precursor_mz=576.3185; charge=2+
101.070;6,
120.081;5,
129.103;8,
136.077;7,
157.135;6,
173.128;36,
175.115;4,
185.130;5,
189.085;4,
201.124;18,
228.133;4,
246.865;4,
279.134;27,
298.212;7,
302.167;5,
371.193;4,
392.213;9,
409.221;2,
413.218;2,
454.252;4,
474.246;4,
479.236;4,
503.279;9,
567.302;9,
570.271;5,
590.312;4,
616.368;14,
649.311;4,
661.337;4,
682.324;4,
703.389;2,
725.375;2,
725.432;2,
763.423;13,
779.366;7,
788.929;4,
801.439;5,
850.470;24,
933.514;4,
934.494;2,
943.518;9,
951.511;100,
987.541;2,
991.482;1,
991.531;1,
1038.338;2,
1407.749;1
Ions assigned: 101.070 -> imm Q | 120.081 -> imm F | 129.103 -> y1-H2O | 173.128 -> a2 | 189.085 -> internal-TS | 201.124 -> b2 | 228.133 -> internal-QV | 302.167 -> b3 | 371.193 -> b4-H2O | 503.279 -> y4 | 616.368 -> y5 | 763.423 -> y6 | 850.470 -> y7 | 933.514 -> y8-H2O | 934.494 -> y8-NH3 | 951.511 -> y8
Proposed peptide: TVTSFLEQVK
Certainty: firm
Runners-up: nothing close
Modifications: none
Molecular formula: C52H86N12O17
Precursor mass error: -0.8 ppm
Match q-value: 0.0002
Residues the ladder does not order: T1-V2, E7-K10

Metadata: The biological material was derived from Actinidia chinensis. Experimental condition: material: extracellular vesicles from pollen; treatment: germinated pollen; medium: germination medium (10% sucrose, boric acid, calcium nitrate). The peptides result from digestion with trypsin. Spectrometer: TripleTOF 6600.